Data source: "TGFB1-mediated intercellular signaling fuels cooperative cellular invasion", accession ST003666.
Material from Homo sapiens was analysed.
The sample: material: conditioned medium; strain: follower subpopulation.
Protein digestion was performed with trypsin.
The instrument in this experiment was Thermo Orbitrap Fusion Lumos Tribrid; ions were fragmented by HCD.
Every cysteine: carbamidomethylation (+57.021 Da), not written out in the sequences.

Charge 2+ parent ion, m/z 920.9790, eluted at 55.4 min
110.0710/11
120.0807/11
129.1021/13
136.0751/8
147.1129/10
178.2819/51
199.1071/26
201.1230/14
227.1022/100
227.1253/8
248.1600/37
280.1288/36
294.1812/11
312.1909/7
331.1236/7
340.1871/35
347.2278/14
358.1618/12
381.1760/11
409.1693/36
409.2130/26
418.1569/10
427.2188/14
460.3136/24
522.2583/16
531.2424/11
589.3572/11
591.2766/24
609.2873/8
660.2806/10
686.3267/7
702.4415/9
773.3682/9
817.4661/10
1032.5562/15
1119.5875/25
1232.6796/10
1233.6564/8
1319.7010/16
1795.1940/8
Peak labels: internal PE 227.10; y2 248.16; b4 409.17; b3 280.13; internal PEL 340.19; internal PE-CO 199.11; y10 1119.59; b6-H2O 591.28; y4 460.31; y12 1319.70; b5 522.26; y9 1032.56; internal LS 201.12; y3 347.23; internal PELS 427.22; y1-H2O 129.10; internal DLE 358.16; a4 381.18; y5 589.36; internal SSQD 418.16; y7 817.47; y11 1232.68; y1 147.11; y6 702.44; b6 609.29; internal SQD 331.12
Putative peptide: [Gln->pyro-Glu]-QAPELSLSSQDLELVTK, very strong
PTMs: cyclisation to pyroglutamate on the N-terminus
Chemical formula: C80H133N19O30
Calculated mass: 1839.9466 Da
Precursor error: -1.7 ppm
Explained intensity: 74%
Bond coverage: 13 of 16
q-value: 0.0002
Source protein: DNA fragmentation factor subunit alpha (DFFA, O00273)
Taxon: Homo sapiens
Observed mass: 1839.943 Da
Order taken from the database: Q1-P3, S9-Q10